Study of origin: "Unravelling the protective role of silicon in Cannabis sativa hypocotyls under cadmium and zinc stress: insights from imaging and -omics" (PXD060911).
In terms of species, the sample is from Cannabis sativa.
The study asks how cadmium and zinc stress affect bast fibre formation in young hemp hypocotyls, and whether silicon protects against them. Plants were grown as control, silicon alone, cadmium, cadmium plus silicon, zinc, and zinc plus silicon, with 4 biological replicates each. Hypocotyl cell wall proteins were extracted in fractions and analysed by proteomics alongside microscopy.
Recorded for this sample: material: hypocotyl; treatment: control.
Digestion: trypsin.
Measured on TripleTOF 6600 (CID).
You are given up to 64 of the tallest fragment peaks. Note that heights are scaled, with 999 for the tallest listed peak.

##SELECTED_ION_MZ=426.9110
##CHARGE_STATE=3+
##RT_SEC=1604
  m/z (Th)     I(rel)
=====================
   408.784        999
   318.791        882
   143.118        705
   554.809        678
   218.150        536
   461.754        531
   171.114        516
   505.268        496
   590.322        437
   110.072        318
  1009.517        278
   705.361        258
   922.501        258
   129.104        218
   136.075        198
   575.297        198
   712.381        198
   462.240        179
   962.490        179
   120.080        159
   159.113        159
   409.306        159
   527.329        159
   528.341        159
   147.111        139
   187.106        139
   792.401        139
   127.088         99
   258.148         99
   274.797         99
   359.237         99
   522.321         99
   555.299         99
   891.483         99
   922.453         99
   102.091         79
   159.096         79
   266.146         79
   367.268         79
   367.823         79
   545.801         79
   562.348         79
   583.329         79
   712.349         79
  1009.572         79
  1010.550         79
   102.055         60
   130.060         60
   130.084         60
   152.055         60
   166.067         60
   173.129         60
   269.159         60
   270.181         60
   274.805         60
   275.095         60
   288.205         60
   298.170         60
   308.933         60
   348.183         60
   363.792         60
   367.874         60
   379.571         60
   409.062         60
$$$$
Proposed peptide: VAVSPLHLEDAK, probability 0.99
PTMs: none
Chemical formula: C57H95N15O18
Precursor error: +10.3 ppm
Cleavages seen: 8 of 11
Precursor neutral mass: 1277.711 Da
Residues whose order the peaks leave open: P5-L6, L8-D10
Fragment matches:
143.118,a2
554.809,y10++
218.150,y2
461.754,y8++
171.114,b2
505.268,y9++
590.322,y11++
110.072,imm(H)
1009.517,y9
705.361,internal PLHLED
922.501,y8
575.297,y5
159.113,internal VS-CO
147.111,y1
187.106,internal VS
545.801,y10-H2O++
712.349,y6
102.055,imm(E)
130.084,y1-NH3
270.181,b3